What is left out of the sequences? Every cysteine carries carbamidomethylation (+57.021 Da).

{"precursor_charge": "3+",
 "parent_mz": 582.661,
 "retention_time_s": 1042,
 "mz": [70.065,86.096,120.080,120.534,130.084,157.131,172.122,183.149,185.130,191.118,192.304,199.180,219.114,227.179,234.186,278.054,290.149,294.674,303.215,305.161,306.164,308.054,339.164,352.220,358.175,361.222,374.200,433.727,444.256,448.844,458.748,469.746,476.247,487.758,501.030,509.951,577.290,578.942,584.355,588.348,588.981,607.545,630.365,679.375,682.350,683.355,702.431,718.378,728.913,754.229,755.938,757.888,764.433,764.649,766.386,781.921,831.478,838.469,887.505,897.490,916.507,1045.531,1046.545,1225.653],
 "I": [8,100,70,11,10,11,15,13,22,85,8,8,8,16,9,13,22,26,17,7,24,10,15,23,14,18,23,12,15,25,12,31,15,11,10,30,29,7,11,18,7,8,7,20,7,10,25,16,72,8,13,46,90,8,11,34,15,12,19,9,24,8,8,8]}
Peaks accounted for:
y2 +KR	303.215
y5 +GVE	588.348
y5²⁺	294.674
y8 +GEL	887.505
y8²⁺	444.256
y12²⁺	679.375
y13²⁺ +V	728.913
y14²⁺ +A	764.433
b2 +AF	219.114
b3 +A	290.149
b5 +VS	476.247
b9	916.507
b9²⁺	458.748
b10 +E	1045.531
a2	191.118
imm L/I	86.096
imm F	120.080
Interpretation: AFAVSRNIGELGVEKR
Match confidence: 99%
Next best: none
Chemical formula: C76H128N24O23
Calculated mass: 1744.9584 Da
Intensity explained: 47%
Bond coverage: 9 of 15
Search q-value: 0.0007
Measured neutral mass: 1744.961 Da
Residues the ladder does not order: A1-F2, R6-I8, G12-E14, K15-R16

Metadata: The proteins had been digested by trypsin. Fragmentation: CID.